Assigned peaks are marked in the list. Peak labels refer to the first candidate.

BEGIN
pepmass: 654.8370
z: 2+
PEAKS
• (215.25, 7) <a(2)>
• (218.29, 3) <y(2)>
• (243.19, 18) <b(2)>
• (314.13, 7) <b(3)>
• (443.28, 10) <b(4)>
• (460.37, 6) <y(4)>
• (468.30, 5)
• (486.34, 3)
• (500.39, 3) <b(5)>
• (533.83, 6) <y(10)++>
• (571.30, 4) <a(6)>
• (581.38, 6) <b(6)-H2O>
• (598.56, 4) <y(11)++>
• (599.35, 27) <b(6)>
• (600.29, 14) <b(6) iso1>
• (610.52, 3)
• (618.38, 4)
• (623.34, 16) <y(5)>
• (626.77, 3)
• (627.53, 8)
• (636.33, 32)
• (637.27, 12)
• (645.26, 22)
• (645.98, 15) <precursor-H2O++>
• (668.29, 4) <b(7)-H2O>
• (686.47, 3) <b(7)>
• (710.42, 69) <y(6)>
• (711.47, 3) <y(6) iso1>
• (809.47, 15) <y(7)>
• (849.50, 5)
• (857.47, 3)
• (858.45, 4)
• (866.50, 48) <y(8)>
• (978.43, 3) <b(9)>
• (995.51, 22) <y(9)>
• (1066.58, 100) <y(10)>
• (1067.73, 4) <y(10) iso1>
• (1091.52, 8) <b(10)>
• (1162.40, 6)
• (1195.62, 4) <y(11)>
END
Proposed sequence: IEAEGVSYEIAK 0.99
Modifications: none
Precursor error: -1.1 ppm
Cleavages seen: 10 of 11
Organism: Bacteroides thetaiotaomicron
Termini: one end was not made by the enzyme
Order not shown by the fragments: A11-K12

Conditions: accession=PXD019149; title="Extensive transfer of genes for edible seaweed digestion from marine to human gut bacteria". Derived from Bacteroides thetaiotaomicron. The sample: strain: 3731. Proteolytic enzyme: trypsin. Acquisition was done on LTQ Orbitrap Classic. Low-resolution MS/MS; allow 0.5 m/z on fragment masses.